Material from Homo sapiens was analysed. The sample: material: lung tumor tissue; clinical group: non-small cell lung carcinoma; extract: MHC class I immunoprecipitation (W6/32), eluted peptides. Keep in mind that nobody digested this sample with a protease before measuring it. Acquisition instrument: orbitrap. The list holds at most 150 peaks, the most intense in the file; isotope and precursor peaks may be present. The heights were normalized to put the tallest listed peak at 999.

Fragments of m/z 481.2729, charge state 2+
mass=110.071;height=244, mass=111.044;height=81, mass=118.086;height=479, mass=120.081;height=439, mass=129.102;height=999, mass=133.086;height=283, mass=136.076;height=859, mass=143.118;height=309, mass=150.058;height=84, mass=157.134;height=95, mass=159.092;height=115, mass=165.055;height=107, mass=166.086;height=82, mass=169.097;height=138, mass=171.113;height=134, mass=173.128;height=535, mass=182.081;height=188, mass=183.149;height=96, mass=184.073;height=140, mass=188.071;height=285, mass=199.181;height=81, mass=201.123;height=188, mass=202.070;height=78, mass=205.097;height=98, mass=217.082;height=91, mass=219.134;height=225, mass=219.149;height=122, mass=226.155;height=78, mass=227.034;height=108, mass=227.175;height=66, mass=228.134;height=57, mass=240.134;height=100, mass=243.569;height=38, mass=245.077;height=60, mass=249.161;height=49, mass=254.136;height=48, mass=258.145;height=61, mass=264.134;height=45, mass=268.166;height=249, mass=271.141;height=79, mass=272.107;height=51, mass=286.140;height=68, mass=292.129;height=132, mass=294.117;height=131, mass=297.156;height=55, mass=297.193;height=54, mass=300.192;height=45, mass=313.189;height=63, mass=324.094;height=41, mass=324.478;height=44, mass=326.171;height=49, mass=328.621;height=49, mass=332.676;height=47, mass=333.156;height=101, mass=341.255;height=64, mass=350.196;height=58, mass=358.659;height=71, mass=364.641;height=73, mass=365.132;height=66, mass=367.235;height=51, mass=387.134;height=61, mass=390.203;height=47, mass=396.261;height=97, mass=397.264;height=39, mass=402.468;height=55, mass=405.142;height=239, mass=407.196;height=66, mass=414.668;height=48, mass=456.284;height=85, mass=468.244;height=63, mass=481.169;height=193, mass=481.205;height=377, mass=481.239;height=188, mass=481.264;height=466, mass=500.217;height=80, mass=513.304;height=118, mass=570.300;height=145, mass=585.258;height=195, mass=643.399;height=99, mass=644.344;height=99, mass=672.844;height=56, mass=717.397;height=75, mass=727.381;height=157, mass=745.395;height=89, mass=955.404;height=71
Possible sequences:
#1 KVIDGMTVV, probability 90%
Chemical formula: C42H76N10O13S; Mass error: -0.2 ppm; Cleavages seen: 6 of 8; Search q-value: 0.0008; Protein match: Peptidyl-prolyl cis-trans isomerase C (PPIC, P45877); Observed mass: 960.531 Da
Matched peaks:
y1	118.086
b3	341.255
b4	456.284
b5	513.304
b6	644.344
b7	745.395
y3-H2O	300.192
b7-H2O	727.381
a7	717.397